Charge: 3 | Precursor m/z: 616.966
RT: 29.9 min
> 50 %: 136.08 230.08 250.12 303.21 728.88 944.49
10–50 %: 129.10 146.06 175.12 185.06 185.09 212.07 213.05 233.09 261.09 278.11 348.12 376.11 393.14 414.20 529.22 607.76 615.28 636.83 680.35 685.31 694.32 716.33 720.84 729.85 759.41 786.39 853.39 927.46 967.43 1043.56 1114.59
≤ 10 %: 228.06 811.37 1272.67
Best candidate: NYDPSSAAVGQNNIDKR - 99%
Mods: none
Calculated monoisotopic mass: 1847.8762 Da
Matched intensity: 64%
Peak assignments: 175.12 -> y(1)+, 303.21 -> y(2)+, 759.41 -> y(6)+, 944.49 -> y(8)+, 1043.56 -> y(9)+, 1114.59 -> y(10)+, 1272.67 -> y(12)+, 636.83 -> y(12)++, 680.35 -> y(13)++, 728.88 -> y(14)++, 786.39 -> y(15)++, 278.11 -> b(2)+, 393.14 -> b(3)+, 927.46 -> y(8)-NH3+, 261.09 -> b(2)-NH3+, 376.11 -> b(3)-NH3+, 250.12 -> a(2)+, 185.09 -> internal PS, 414.20 -> internal PSSAA, 136.08 -> immonium Y
Likely interfering peptide: DNYAGVTYNHTPNNDR (3+), giving 230.08 -> b(2)+, 615.28 -> y(5)+, 716.33 -> y(6)+, 853.39 -> y(7)+, 967.43 -> y(8)+

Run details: Biological source: Maribacter sp. MAR_2009_72. The protease here was trypsin. Spectra were acquired by HCD fragmentation; the instrument was Q Exactive HF.